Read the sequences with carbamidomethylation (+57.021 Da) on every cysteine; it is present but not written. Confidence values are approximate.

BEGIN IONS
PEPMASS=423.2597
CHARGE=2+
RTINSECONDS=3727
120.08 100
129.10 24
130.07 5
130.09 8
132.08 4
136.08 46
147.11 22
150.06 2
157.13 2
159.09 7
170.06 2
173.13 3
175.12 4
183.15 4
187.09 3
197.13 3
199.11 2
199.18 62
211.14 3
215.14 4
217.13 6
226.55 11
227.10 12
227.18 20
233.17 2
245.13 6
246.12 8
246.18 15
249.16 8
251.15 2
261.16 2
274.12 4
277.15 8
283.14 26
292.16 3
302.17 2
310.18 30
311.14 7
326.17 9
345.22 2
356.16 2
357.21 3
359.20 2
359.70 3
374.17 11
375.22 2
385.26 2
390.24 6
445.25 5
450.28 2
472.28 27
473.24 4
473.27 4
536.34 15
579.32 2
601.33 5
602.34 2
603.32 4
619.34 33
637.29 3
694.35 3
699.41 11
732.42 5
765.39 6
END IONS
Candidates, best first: {"LIFPEVK": "secure, 99%"}
Formula: C42H68N8O10; Theoretical neutral mass: 844.5058 Da; Mass error: -1.2 ppm; Intensity explained: 65%; Bonds covered: 6 of 6; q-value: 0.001; Source protein: DNA mismatch repair protein MutL (mutL, H9UEL6); Location: 211-217; Measured neutral mass: 844.505 Da; Residues whose order the peaks leave open: none
Peaks accounted for:
- immonium F, 120.08
- y1-H2O, 129.10
- y1-NH3, 130.09
- y1, 147.11
- internal PE-CO, 199.11
- a2, 199.18
- internal FP-CO, 217.13
- internal PE, 227.10
- b2, 227.18
- internal IF-CO, 233.17
- internal FP, 245.13
- y2, 246.18
- internal IF, 261.16
- y5++, 310.18
- internal PEV, 326.17
- internal FPE-H2O, 356.16
- y3-H2O, 357.21
- internal FPE, 374.17
- y3, 375.22
- y4, 472.28
- internal FPEV, 473.24
- y5-H2O, 601.33
- y5, 619.34
- b6, 699.41
- y6, 732.42

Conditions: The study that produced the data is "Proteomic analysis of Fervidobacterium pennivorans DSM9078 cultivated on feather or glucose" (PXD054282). Species sampled: Fervidobacterium pennivorans DSM 9078. Experimental condition: strain: DSM 9078; genome: CP003260. Protease for the digest: trypsin. Spectra from Orbitrap Exploris 480.